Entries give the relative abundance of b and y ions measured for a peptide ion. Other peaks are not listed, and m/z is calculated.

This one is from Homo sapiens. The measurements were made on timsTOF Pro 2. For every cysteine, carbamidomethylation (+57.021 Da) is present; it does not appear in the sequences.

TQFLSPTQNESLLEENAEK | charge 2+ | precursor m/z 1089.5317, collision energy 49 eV
230.114	50	b2
377.182	33	b3
461.235	32	y4
490.266	76	b4
577.298	100	b5
674.351	54	b6
719.321	46	y6
775.398	19	b7
832.405	41	y7
945.489	76	y8
1032.521	63	y9
1161.563	53	y10
1275.606	71	y11
1403.665	41	y12
1588.785	50	b14
1601.765	31	y14
1688.797	56	y15

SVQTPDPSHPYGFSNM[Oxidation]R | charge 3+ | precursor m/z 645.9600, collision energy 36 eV
494.221	82	y8++
628.294	68	b6
654.793	100	y11++
760.833	54	y13++
811.357	56	y14++
890.383	43	y7
949.437	42	b9
987.435	22	y8
1124.494	45	y9

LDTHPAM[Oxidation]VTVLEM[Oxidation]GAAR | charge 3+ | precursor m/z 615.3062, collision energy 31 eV
317.193	70	y3
374.215	86	y4
391.679	93	b7++
482.250	79	y9++
491.737	93	b9++
521.250	85	y5
541.271	82	b10++
605.302	91	y11++
635.315	71	b6
650.293	100	y6
763.377	85	y7
764.363	64	b14++
782.350	65	b7
808.400	52	y15++
862.445	85	y8
881.419	96	b8
963.493	26	y9
982.466	52	b9
1081.535	60	b10
1323.661	43	b12

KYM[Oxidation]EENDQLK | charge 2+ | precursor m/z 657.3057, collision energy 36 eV
388.255	32	y3
439.201	42	b3
503.282	75	y4
568.244	85	b4
617.325	50	y5
697.286	45	b5
746.368	43	y6
811.329	86	b6
875.411	73	y7
926.356	71	b7
1022.446	100	y8
1054.415	40	b8
1167.499	56	b9
1185.509	71	y9

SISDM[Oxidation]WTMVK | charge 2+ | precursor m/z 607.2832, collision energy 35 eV
403.182	65	b4
478.269	83	y4
550.218	51	b5
664.349	100	y5
811.384	84	y6
926.411	51	y7
1013.443	52	y8

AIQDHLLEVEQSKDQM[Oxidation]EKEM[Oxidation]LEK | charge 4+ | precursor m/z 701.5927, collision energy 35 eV
460.745	49	b8++
565.273	58	b5
574.801	52	b10++
599.278	100	y9++
665.317	68	y5
678.357	62	b6
720.839	72	y11++
764.355	85	y12++
791.441	19	b7
793.412	15	y6
828.384	75	y13++
892.906	44	y14++
920.484	58	b8
922.455	39	y7
942.440	81	y15++
1019.552	35	b9
1063.503	52	y17++
1069.490	36	y8
1120.045	77	y18++
1148.595	35	b10
1655.761	45	y13

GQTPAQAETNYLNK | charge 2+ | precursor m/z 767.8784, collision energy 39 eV
261.156	56	y2
287.135	48	b3
374.240	95	y3
455.225	74	b5
537.303	77	y4
651.346	65	y5
654.321	34	b7
752.394	100	y6
783.363	39	b8
881.436	74	y7
952.473	87	y8
1080.532	37	y9
1151.569	48	y10
1161.517	49	b11
1248.622	68	y11
1274.601	40	b12
1349.670	20	y12
1388.644	77	b13

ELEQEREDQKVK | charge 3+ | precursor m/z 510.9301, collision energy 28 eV
374.276	84	y3
500.235	55	b4
516.278	76	y8++
580.307	64	y9++
617.362	75	y5
644.828	100	y10++
701.370	83	y11++
746.404	69	y6
914.421	18	b7
1029.448	43	b8

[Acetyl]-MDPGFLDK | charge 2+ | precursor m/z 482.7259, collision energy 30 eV
289.085	86	b2
375.224	25	y3
443.159	22	b4
676.366	100	y6
791.393	34	y7

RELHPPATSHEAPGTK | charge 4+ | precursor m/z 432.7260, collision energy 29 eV
143.579	6	b2++
248.160	59	y2
399.235	6	b3
402.235	66	y4
413.706	56	y8++
473.272	63	y5
536.294	34	b4
596.801	49	y12++
739.373	29	y7
826.405	6	y8
927.453	38	y9
998.490	44	y10
1095.543	23	y11
1126.575	100	b10